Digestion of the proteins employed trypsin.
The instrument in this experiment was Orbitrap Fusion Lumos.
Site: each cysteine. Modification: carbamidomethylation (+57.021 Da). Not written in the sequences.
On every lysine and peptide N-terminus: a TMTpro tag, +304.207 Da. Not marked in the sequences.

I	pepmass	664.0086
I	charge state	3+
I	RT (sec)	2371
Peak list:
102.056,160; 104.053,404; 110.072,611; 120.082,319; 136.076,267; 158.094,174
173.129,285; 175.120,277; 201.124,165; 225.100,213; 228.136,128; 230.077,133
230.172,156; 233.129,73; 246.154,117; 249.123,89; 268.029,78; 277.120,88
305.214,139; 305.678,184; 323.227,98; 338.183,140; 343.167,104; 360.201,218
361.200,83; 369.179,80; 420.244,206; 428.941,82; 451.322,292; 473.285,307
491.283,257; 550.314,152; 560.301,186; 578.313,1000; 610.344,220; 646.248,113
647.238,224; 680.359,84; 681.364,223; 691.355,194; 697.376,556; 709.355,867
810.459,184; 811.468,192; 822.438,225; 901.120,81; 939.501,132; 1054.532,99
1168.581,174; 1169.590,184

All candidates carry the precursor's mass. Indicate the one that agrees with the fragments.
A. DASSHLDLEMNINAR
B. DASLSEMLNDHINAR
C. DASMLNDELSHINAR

The answer is C, DASMLNDELSHINAR.

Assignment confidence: firm, 99%
Ion assignments: 102.056 is imm(E); 104.053 is imm(M); 110.072 is imm(H); 158.094 is y(1)-NH3; 173.129 is internal LS-CO; 175.120 is y(1); 201.124 is internal LS; 225.100 is internal SH; 228.136 is internal LN; 230.077 is internal ND; 246.154 is y(2); 305.214 is intact tag; 305.678 is y(5) 2+; 338.183 is internal LSH; 360.201 is y(3); 420.244 is b(1); 473.285 is y(4); 491.283 is b(2); 550.314 is a(3); 560.301 is b(3)-H2O; 578.313 is b(3); 610.344 is y(5); 681.364 is a(4); 697.376 is y(6); 709.355 is b(4); 810.459 is y(7); 811.468 is y(7) isotope; 822.438 is b(5); 939.501 is y(8); 1054.532 is y(9); 1168.581 is y(10); 1169.590 is y(10) isotope